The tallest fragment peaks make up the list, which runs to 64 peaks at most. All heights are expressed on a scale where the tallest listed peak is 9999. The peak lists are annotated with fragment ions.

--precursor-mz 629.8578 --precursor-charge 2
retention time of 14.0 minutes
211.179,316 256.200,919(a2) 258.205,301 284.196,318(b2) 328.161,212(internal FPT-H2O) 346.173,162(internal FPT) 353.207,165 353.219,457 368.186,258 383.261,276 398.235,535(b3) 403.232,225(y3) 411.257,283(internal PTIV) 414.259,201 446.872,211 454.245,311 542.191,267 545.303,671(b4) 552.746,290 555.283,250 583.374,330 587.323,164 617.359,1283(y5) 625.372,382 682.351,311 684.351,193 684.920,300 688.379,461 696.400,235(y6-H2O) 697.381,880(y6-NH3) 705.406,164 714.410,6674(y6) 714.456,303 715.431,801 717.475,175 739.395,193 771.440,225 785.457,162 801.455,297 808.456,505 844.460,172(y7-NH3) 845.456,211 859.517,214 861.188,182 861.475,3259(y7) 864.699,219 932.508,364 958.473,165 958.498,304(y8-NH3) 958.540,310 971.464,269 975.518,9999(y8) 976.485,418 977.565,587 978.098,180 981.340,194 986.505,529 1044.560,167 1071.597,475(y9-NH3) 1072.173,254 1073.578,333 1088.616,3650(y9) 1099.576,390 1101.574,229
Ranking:
1) (cam)-LLNFPTIVER, high
Modifications: carbamidomethylation on the N-terminus
Molecular formula: C58H95N15O16
Precursor error: -5.6 ppm
Backbone bonds with an ion: 6 of 9
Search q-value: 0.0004
Source protein: ATPase GET3 (Get3, O54984)
Measured neutral mass: 1257.701 Da
Order not fixed by the main ion series: T6-I7, V8-R10

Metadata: The specimen is from Mus musculus. Sperm lysed in 6 M urea, methanol-chloroform precipitation, Rapigest, DTT reduction, iodoacetamide alkylation, in-solution trypsin digestion, C18 tip cleanup; nanoLC C18 18-min gradient on timsTOF Pro, positive mode. Conditions of this sample: material: sperm; genotype: wild type; extract: urea lysate, trypsin digest. The enzyme used for digestion was trypsin. Which instrument? timsTOF Pro.